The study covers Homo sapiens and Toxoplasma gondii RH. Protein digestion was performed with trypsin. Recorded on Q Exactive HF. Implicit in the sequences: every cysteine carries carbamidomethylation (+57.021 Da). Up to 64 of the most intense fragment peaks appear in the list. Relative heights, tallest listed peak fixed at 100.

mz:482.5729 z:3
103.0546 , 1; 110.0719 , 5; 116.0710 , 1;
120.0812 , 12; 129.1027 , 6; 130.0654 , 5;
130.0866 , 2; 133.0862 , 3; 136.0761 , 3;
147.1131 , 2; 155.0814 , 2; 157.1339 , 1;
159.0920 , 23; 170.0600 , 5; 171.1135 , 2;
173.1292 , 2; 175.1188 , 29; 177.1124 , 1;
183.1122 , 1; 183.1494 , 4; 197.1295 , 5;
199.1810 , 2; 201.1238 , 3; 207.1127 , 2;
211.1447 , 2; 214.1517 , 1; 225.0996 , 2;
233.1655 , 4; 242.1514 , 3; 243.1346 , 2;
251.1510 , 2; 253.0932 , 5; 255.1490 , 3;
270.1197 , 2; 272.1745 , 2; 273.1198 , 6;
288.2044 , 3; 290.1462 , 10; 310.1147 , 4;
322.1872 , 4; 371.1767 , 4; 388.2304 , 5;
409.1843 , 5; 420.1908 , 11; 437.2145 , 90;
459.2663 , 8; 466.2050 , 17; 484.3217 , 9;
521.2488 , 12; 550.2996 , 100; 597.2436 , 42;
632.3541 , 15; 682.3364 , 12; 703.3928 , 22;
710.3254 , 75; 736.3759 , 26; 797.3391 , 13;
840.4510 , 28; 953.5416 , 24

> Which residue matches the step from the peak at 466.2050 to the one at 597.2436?
A difference of 131.0386 is observed; it matches methionine (M), residue mass 131.0405.

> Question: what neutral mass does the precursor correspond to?
A neutral mass of 1444.697 Da follows from (m/z − 1.00728) × 3.

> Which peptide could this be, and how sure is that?
GVDHGMLWLFDR
Match confidence: very strong

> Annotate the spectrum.
  175.12 y1
  290.15 y2
  437.21 y3
  550.30 y4
  736.38 y5
  409.18 b4
  466.21 b5
  597.24 b6
  710.33 b7
  273.12 y2-NH3
  420.19 y3-NH3
  129.10 a2
  682.34 a7
  225.10 int DH-CO
  253.09 int DH
  310.11 int DHG
  110.07 imm H
  120.08 imm F
  159.09 imm W

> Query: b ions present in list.
b4, b5, b6 and b7.

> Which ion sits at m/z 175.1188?
Ion y1 is the peak at m/z 175.1188: the last residue (R), charge 1+.

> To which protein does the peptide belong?
Perforin-like protein 1 (PLP1, V5BCL0, Toxoplasma gondii), residues 1060 to 1071; number of other genes with the same peptide: 1.

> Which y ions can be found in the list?
y1, y2, y3, y4 and y5.